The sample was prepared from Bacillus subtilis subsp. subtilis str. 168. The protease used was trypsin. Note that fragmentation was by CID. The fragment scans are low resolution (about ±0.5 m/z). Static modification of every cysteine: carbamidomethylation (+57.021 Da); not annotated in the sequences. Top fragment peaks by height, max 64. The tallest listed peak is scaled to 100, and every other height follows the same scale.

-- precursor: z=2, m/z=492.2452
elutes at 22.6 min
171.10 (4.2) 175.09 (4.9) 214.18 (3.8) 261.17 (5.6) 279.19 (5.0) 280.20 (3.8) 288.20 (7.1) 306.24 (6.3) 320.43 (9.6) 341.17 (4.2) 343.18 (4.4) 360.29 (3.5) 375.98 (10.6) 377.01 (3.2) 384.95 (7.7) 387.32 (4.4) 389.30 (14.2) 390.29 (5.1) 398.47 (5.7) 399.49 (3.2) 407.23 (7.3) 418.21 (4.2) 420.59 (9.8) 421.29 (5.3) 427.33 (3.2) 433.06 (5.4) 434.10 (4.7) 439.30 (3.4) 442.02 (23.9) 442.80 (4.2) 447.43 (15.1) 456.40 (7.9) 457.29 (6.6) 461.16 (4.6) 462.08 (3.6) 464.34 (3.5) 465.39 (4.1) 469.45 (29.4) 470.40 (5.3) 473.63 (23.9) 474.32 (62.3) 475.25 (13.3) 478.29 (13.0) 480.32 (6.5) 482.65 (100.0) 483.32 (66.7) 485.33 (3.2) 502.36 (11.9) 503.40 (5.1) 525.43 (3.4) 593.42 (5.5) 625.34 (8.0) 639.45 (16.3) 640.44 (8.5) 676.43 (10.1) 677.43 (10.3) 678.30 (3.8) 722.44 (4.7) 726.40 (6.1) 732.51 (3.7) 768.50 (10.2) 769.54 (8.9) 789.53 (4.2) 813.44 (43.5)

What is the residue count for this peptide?
Its length is 9 residues.

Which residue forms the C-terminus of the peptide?
The residue is arginine (R).

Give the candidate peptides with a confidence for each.
AVSTFESSR
Probability: 99%
Also possible: none close

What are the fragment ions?
175.09: y1 | 478.29: y4 | 625.34: y5 | 726.40: y6 | 813.44: y7 | 171.10: b2 | 722.44: b7 | 341.17: b4-H2O | 483.32: prec-H2O^2+

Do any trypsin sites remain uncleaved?
Count: 0.

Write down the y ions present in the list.
y1, y4, y5, y6 and y7.